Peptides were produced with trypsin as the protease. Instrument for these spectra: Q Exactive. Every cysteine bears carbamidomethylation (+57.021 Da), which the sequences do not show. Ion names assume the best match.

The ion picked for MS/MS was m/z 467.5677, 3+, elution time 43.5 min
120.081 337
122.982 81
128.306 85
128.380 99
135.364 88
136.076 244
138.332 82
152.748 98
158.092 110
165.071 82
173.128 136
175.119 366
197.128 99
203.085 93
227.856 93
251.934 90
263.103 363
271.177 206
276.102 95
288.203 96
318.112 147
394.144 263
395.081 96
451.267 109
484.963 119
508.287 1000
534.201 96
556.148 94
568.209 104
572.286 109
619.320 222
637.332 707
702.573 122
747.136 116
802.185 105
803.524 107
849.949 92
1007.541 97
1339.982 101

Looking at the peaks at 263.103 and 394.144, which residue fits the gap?
The separation is 131.041, consistent with methionine (M) at residue mass 131.040.

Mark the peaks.
175.119 (y1 +R), 288.203 (y2 +L), 451.267 (y3 +Y), 508.287 (y4 +G), 637.332 (y5 +E), 263.103 (b2 +FD), 394.144 (b3 +M), 158.092 (y1-NH3), 271.177 (y2-NH3), 619.320 (y5-H2O), 203.085 (internal-MA), 318.112 (internal-DMA), 120.081 (imm(F)), 136.076 (imm(Y))

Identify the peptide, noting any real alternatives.
FDMAVSLEGYLR [99%]